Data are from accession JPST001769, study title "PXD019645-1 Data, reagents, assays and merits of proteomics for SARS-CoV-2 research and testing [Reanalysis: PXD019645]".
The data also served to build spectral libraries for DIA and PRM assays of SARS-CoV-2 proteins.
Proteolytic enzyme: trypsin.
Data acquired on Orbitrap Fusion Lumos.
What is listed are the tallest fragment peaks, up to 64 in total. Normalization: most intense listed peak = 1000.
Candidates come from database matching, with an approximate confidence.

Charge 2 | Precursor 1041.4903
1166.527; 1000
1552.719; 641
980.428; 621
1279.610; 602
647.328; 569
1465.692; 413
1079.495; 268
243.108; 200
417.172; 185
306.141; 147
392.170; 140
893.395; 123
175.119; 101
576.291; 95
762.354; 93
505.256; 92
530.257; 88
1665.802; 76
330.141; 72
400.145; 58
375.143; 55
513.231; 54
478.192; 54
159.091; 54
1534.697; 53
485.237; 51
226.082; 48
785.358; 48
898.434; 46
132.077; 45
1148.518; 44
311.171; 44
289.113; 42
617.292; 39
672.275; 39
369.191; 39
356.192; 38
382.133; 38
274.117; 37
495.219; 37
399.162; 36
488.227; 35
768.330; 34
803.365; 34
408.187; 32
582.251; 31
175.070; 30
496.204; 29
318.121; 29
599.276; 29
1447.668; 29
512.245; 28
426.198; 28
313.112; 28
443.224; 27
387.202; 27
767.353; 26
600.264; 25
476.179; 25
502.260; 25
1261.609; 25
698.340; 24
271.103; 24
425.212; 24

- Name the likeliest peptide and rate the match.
  SSNQLSWLSVSMDAALGC[Carbamidomethyl]R
Reliability: firm, 99%
Close rivals: none

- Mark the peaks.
  Imm-W = 159.091 | b2 = 175.070 | y1 = 175.119 | int(NQ) = 243.108 | b3-H2O = 271.103 | int(SW) = 274.117 | b3 = 289.113 | y2-NH3 = 318.121 | int(SNQ) = 330.141 | int(NQL) = 356.192 | int(LSW-H2O) = 369.191 | y3-NH3 = 375.143 | int(LSW) = 387.202 | y3 = 392.170 | b4-H2O = 399.162 | b4-NH3 = 400.145 | b4 = 417.172 | int(SNQL) = 443.224 | y4-NH3 = 488.227 | a5 = 502.260 | y4 = 505.256 | b5-H2O = 512.245 | b5-NH3 = 513.231 | b5 = 530.257 | y5 = 576.291 | b6-H2O = 599.276 | b6-NH3 = 600.264 | b6 = 617.292 | y6 = 647.328 | y7 = 762.354 | b7-H2O = 785.358 | b7 = 803.365 | y8 = 893.395 | b8-H2O = 898.434 | y9 = 980.428 | y10 = 1079.495 | y11-H2O = 1148.518 | y11 = 1166.527 | y12-H2O = 1261.609 | y12 = 1279.610 | y13-H2O = 1447.668 | y13 = 1465.692 | y14-H2O = 1534.697 | y14 = 1552.719 | y15 = 1665.802

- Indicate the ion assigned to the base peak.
  The ion y11 gives the peak at m/z 1166.527; it corresponds to the last 11 residues (SVSMDAALGCR), charge 1+.

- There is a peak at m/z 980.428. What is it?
  Ion: y9. m/z: 980.428. Corresponds to the last 9 residues (SMDAALGCR), charge 1+.

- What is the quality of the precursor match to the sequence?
  The deviation from the calculated m/z of 1041.4908 is -0.5 ppm.

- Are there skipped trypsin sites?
  It has none.